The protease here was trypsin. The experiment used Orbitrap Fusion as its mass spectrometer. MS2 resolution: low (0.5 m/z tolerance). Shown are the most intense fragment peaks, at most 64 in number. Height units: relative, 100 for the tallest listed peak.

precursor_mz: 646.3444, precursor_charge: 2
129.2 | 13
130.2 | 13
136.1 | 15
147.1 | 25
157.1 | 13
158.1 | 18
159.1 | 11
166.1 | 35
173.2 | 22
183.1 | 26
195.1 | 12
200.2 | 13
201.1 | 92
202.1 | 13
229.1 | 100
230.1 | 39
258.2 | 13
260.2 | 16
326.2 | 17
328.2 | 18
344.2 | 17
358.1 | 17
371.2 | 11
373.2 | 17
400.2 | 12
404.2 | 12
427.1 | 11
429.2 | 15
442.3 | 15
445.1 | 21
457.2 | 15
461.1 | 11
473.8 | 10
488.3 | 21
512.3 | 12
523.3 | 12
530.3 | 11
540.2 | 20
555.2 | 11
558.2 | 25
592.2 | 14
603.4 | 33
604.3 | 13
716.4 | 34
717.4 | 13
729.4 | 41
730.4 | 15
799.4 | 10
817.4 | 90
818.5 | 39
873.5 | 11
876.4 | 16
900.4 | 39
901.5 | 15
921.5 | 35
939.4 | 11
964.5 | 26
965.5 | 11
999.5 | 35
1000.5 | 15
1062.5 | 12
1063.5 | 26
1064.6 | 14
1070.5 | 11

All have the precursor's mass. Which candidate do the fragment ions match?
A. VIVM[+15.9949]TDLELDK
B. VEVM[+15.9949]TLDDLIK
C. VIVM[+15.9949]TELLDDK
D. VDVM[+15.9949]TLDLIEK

Answer: B

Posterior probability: 0.99
Peak identities: y1 = 147.1, a2 = 201.1, b2 = 229.1, y2 = 260.2, b3 = 328.2, y3 = 373.2, b4-H2O = 457.2, y4 = 488.3, b5-H2O = 558.2, y5 = 603.4, y5 isotope = 604.3, y6 = 716.4, y6 isotope = 717.4, y7-H2O = 799.4, y7 = 817.4, y7 isotope = 818.5, y8 = 964.5, y8 isotope = 965.5, y9 = 1063.5, y9 isotope = 1064.6